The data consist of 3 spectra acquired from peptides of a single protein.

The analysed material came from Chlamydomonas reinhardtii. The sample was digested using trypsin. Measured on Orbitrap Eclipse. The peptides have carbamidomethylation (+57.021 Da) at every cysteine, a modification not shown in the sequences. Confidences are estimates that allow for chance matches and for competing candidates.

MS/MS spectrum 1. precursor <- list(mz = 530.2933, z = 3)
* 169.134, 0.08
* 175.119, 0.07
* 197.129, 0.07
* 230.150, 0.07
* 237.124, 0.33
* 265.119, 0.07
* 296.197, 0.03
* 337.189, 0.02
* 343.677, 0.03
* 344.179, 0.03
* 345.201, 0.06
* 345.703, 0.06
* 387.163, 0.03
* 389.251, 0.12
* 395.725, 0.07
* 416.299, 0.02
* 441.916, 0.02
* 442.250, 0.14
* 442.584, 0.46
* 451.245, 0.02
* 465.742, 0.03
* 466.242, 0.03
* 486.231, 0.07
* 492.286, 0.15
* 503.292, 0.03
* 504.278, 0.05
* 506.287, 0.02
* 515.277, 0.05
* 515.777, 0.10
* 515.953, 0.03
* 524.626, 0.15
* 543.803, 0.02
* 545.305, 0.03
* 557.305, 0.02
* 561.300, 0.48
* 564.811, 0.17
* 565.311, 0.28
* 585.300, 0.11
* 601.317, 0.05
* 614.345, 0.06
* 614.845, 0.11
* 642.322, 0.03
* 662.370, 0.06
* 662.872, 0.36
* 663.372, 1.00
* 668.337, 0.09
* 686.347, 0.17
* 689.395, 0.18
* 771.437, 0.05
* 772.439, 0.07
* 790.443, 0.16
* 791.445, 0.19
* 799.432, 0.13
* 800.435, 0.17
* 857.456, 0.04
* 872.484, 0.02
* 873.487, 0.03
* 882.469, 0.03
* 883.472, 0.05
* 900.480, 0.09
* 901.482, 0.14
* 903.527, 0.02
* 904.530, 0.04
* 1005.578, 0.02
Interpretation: DRDVVTLTKGDLTR, 0.99
Fragment annotation:
* 169.134, 0.08 = ?
* 175.119, 0.07 = y1
* 197.129, 0.07 = ?
* 230.150, 0.07 = ?
* 237.124, 0.33 = ?
* 265.119, 0.07 = ?
* 296.197, 0.03 = ?
* 337.189, 0.02 = ?
* 343.677, 0.03 = b6^2+
* 344.179, 0.03 = ?
* 345.201, 0.06 = y6^2+
* 345.703, 0.06 = ?
* 387.163, 0.03 = b3
* 389.251, 0.12 = y3
* 395.725, 0.07 = y7^2+
* 416.299, 0.02 = ?
* 441.916, 0.02 = ?
* 442.250, 0.14 = ?
* 442.584, 0.46 = ?
* 451.245, 0.02 = ?
* 465.742, 0.03 = ?
* 466.242, 0.03 = ?
* 486.231, 0.07 = b4
* 492.286, 0.15 = ?
* 503.292, 0.03 = ?
* 504.278, 0.05 = y4
* 506.287, 0.02 = ?
* 515.277, 0.05 = ?
* 515.777, 0.10 = ?
* 515.953, 0.03 = ?
* 524.626, 0.15 = ?
* 543.803, 0.02 = ?
* 545.305, 0.03 = ?
* 557.305, 0.02 = a5
* 561.300, 0.48 = y5
* 564.811, 0.17 = ?
* 565.311, 0.28 = ?
* 585.300, 0.11 = b5
* 601.317, 0.05 = ?
* 614.345, 0.06 = ?
* 614.845, 0.11 = ?
* 642.322, 0.03 = ?
* 662.370, 0.06 = ?
* 662.872, 0.36 = ?
* 663.372, 1.00 = ?
* 668.337, 0.09 = b6-H2O
* 686.347, 0.17 = b6
* 689.395, 0.18 = y6
* 771.437, 0.05 = a7
* 772.439, 0.07 = y7-H2O
* 790.443, 0.16 = y7
* 791.445, 0.19 = ?
* 799.432, 0.13 = b7
* 800.435, 0.17 = ?
* 857.456, 0.04 = ?
* 872.484, 0.02 = a8
* 873.487, 0.03 = ?
* 882.469, 0.03 = b8-H2O
* 883.472, 0.05 = ?
* 900.480, 0.09 = b8
* 901.482, 0.14 = ?
* 903.527, 0.02 = y8
* 904.530, 0.04 = ?
* 1005.578, 0.02 = ?

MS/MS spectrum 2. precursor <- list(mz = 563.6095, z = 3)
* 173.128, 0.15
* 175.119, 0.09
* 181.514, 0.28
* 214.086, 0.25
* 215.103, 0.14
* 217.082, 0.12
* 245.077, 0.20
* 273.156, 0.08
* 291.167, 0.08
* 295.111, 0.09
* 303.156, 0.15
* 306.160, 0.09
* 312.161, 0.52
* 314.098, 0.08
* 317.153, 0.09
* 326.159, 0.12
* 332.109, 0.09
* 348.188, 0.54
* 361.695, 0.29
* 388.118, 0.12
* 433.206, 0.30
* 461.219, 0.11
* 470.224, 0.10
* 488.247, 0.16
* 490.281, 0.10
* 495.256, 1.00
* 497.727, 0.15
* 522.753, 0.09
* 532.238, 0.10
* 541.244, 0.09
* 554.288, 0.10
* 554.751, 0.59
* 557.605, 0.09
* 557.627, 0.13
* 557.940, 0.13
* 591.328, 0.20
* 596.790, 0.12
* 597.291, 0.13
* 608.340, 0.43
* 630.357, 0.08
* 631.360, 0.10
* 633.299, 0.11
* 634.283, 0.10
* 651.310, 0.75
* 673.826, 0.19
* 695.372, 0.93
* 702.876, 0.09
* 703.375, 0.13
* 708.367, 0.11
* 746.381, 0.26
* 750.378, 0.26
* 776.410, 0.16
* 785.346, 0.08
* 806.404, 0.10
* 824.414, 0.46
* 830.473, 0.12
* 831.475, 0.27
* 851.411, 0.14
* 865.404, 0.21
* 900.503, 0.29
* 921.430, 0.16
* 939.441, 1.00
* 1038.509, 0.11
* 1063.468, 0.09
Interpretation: SGKQSYVDESLFGGSK, 0.99
Fragment annotation:
* 173.128, 0.15 = ?
* 175.119, 0.09 = ?
* 181.514, 0.28 = ?
* 214.086, 0.25 = ?
* 215.103, 0.14 = VD internal
* 217.082, 0.12 = ES internal
* 245.077, 0.20 = DE internal
* 273.156, 0.08 = b3
* 291.167, 0.08 = y3
* 295.111, 0.09 = ?
* 303.156, 0.15 = ?
* 306.160, 0.09 = ?
* 312.161, 0.52 = ?
* 314.098, 0.08 = DES-H2O internal
* 317.153, 0.09 = b6-H2O^2+
* 326.159, 0.12 = b6^2+
* 332.109, 0.09 = DES internal
* 348.188, 0.54 = y4
* 361.695, 0.29 = ?
* 388.118, 0.12 = ?
* 433.206, 0.30 = b8^2+
* 461.219, 0.11 = y9-H2O^2+
* 470.224, 0.10 = y9^2+
* 488.247, 0.16 = b5
* 490.281, 0.10 = ?
* 495.256, 1.00 = y5
* 497.727, 0.15 = b9^2+
* 522.753, 0.09 = ?
* 532.238, 0.10 = b10-H2O^2+
* 541.244, 0.09 = b10^2+
* 554.288, 0.10 = ?
* 554.751, 0.59 = ?
* 557.605, 0.09 = parent-H2O^3+
* 557.627, 0.13 = ?
* 557.940, 0.13 = parent-H2O^3+ isotope
* 591.328, 0.20 = ?
* 596.790, 0.12 = ?
* 597.291, 0.13 = ?
* 608.340, 0.43 = y6
* 630.357, 0.08 = ?
* 631.360, 0.10 = ?
* 633.299, 0.11 = b6-H2O
* 634.283, 0.10 = b6-NH3
* 651.310, 0.75 = b6
* 673.826, 0.19 = ?
* 695.372, 0.93 = y7
* 702.876, 0.09 = ?
* 703.375, 0.13 = ?
* 708.367, 0.11 = ?
* 746.381, 0.26 = ?
* 750.378, 0.26 = b7
* 776.410, 0.16 = ?
* 785.346, 0.08 = ?
* 806.404, 0.10 = y8-H2O
* 824.414, 0.46 = y8
* 830.473, 0.12 = ?
* 831.475, 0.27 = ?
* 851.411, 0.14 = ?
* 865.404, 0.21 = b8
* 900.503, 0.29 = ?
* 921.430, 0.16 = y9-H2O
* 939.441, 1.00 = y9
* 1038.509, 0.11 = y10
* 1063.468, 0.09 = b10-H2O

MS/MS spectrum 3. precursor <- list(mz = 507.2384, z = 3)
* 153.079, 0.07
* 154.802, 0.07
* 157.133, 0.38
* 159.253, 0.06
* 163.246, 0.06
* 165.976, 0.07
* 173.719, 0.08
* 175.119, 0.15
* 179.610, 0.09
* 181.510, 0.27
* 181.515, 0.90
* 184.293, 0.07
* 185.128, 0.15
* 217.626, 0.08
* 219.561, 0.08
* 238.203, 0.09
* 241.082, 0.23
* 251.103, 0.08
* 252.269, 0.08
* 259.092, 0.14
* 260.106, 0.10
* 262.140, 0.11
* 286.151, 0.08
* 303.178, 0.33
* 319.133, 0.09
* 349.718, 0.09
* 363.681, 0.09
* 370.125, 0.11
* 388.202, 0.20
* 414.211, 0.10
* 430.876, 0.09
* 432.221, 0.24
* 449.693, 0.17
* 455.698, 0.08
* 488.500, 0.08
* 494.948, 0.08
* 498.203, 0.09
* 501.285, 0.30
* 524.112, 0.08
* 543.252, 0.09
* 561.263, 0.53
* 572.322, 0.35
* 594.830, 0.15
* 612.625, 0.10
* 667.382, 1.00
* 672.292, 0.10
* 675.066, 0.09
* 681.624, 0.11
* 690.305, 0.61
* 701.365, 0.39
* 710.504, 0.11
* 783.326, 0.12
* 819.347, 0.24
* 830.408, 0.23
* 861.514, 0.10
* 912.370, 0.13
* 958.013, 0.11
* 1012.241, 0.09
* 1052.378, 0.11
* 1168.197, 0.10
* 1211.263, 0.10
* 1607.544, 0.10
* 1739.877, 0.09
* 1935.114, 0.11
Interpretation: KQMLAEEEEEQR, 0.99
Fragment annotation:
* 153.079, 0.07 = ?
* 154.802, 0.07 = ?
* 157.133, 0.38 = ?
* 159.253, 0.06 = ?
* 163.246, 0.06 = ?
* 165.976, 0.07 = ?
* 173.719, 0.08 = ?
* 175.119, 0.15 = y1
* 179.610, 0.09 = ?
* 181.510, 0.27 = ?
* 181.515, 0.90 = ?
* 184.293, 0.07 = ?
* 185.128, 0.15 = ?
* 217.626, 0.08 = ?
* 219.561, 0.08 = ?
* 238.203, 0.09 = ?
* 241.082, 0.23 = ?
* 251.103, 0.08 = ?
* 252.269, 0.08 = ?
* 259.092, 0.14 = ?
* 260.106, 0.10 = ?
* 262.140, 0.11 = ?
* 286.151, 0.08 = y2-NH3
* 303.178, 0.33 = y2
* 319.133, 0.09 = ?
* 349.718, 0.09 = ?
* 363.681, 0.09 = ?
* 370.125, 0.11 = ?
* 388.202, 0.20 = b3
* 414.211, 0.10 = y3-H2O
* 430.876, 0.09 = ?
* 432.221, 0.24 = y3
* 449.693, 0.17 = ?
* 455.698, 0.08 = ?
* 488.500, 0.08 = ?
* 494.948, 0.08 = ?
* 498.203, 0.09 = ?
* 501.285, 0.30 = b4
* 524.112, 0.08 = ?
* 543.252, 0.09 = y4-H2O
* 561.263, 0.53 = y4
* 572.322, 0.35 = b5
* 594.830, 0.15 = ?
* 612.625, 0.10 = ?
* 667.382, 1.00 = ?
* 672.292, 0.10 = y5-H2O
* 675.066, 0.09 = ?
* 681.624, 0.11 = ?
* 690.305, 0.61 = y5
* 701.365, 0.39 = b6
* 710.504, 0.11 = ?
* 783.326, 0.12 = ?
* 819.347, 0.24 = y6
* 830.408, 0.23 = b7
* 861.514, 0.10 = ?
* 912.370, 0.13 = ?
* 958.013, 0.11 = ?
* 1012.241, 0.09 = ?
* 1052.378, 0.11 = ?
* 1168.197, 0.10 = ?
* 1211.263, 0.10 = ?
* 1607.544, 0.10 = ?
* 1739.877, 0.09 = ?
* 1935.114, 0.11 = ?

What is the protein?
Cilia- and flagella-associated protein 45 (CFAP45, A8I9E8).

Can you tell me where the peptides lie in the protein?
SGKQSYVDESLFGGSK (13-28), DRDVVTLTKGDLTR (54-67), KQMLAEEEEEQR (171-182).

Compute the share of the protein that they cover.
42 of 501 amino acid residues (8%).